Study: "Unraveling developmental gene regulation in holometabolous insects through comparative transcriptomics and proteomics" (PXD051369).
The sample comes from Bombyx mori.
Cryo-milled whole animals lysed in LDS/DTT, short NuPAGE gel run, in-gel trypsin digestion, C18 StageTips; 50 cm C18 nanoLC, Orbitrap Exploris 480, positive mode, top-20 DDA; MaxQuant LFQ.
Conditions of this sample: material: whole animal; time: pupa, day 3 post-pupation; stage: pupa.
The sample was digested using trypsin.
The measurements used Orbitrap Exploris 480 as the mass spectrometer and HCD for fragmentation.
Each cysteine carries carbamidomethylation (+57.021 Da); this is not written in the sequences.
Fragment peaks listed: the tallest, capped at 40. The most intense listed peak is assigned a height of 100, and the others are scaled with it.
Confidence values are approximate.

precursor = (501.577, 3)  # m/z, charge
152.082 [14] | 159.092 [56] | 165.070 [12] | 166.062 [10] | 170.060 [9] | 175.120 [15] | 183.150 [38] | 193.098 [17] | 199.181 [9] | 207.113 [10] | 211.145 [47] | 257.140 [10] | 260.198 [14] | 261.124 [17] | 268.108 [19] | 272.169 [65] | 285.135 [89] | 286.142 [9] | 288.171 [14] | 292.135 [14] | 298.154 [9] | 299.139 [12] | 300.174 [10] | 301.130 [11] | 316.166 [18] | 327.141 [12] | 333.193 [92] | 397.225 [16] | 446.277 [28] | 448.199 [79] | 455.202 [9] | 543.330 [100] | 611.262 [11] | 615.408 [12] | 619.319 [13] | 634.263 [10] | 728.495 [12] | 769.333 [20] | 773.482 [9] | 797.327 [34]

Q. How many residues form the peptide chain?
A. The peptide has 11 residues.

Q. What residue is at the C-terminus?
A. The residue is lysine (K).

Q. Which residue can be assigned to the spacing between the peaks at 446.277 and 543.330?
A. The interval measures 97.053 and matches proline (P), residue mass 97.053.

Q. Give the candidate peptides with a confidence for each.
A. {"FHYYEGYPLWK": "99%"}

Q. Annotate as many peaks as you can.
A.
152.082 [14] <?> | 159.092 [56] <imm(W)> | 165.070 [12] <?> | 166.062 [10] <?> | 170.060 [9] <?> | 175.120 [15] <?> | 183.150 [38] <PL-CO internal> | 193.098 [17] <?> | 199.181 [9] <?> | 207.113 [10] <?> | 211.145 [47] <PL internal> | 257.140 [10] <a(2)+> | 260.198 [14] <?> | 261.124 [17] <YP internal> | 268.108 [19] <?> | 272.169 [65] <y(4)++> | 285.135 [89] <b(2)+> | 286.142 [9] <?> | 288.171 [14] <?> | 292.135 [14] <?> | 298.154 [9] <?> | 299.139 [12] <?> | 300.174 [10] <LW internal> | 301.130 [11] <HY internal> | 316.166 [18] <y(2)-NH3+> | 327.141 [12] <?> | 333.193 [92] <y(2)+> | 397.225 [16] <PLW internal> | 446.277 [28] <y(3)+> | 448.199 [79] <b(3)+> | 455.202 [9] <?> | 543.330 [100] <y(4)+> | 611.262 [11] <b(4)+> | 615.408 [12] <?> | 619.319 [13] <?> | 634.263 [10] <?> | 728.495 [12] <?> | 769.333 [20] <a(6)+> | 773.482 [9] <?> | 797.327 [34] <b(6)+>

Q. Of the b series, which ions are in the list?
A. b2, b3, b4 and b6.